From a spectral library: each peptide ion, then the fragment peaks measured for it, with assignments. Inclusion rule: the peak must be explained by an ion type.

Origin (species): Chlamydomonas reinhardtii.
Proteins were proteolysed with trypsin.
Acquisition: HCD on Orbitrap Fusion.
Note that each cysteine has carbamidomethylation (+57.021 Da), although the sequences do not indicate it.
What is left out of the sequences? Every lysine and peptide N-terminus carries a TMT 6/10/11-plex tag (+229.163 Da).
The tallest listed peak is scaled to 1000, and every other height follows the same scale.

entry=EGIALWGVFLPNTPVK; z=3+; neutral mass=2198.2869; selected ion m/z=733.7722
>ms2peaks
(120.081 253) "imm(F)" | (159.091 178) "imm(W)" | (230.171 470) "tag ion" | (313.150 193) "int. PNT" | (359.213 169) "b(1)" | (376.275 274) "y(1)" | (572.397 739) "y(3)" | (600.354 195) "b(4)" | (713.443 425) "b(5)" | (787.484 227) "y(5)" |
(827.486 297) "y(13)-NH3 2+" | (884.540 1000) "y(6)" | (956.542 837) "b(7)" | (1055.615 459) "b(8)" | (1202.677 273) "b(9)"
Est. probability: 99%

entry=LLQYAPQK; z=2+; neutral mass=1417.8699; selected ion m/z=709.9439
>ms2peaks
(230.171 516) "tag ion" | (315.260 187) "a(1)" | (343.255 439) "b(1)" | (376.276 240) "y(1)" | (428.343 45) "a(2)" | (456.339 327) "b(2)" | (504.337 59) "y(2)" | (556.403 68) "a(3)" | (584.398 445) "b(3)" | (601.388 1000) "y(3)" |
(672.426 395) "y(4)" | (700.936 27) "parent-H2O 2+" | (701.434 148) "parent-NH3 2+" | (719.470 84) "a(4)" | (747.461 413) "b(4)" | (790.507 74) "a(5)" | (818.499 526) "b(5)" | (835.489 319) "y(5)" | (946.527 73) "y(6)-NH3" | (963.550 209) "y(6)" |
(1043.616 61) "b(7)" | (1076.635 269) "y(7)"
Est. probability: 99%

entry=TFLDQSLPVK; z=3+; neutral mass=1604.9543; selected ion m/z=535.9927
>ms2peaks
(169.134 53) "int. PV-CO" | (197.129 18) "int. PV" | (230.170 35) "tag ion" | (244.093 23) "int. DQ" | (286.702 194) "y(3) 2+" | (331.218 23) "b(1)" | (376.276 279) "y(1)" | (475.345 162) "y(2)" | (478.287 139) "b(2)" | (563.379 16) "a(3)" |
(572.398 1000) "y(3)" | (591.371 209) "b(3)" | (685.481 25) "y(4)" | (706.399 311) "b(4)" | (772.515 20) "y(5)" | (806.465 17) "a(5)" | (834.457 147) "b(5)" | (893.495 52) "a(6)" | (903.479 359) "b(6)-H2O" | (921.490 291) "b(6)" |
(1006.583 22) "a(7)" | (1016.562 25) "b(7)-H2O" | (1034.576 45) "b(7)"
Est. probability: 99%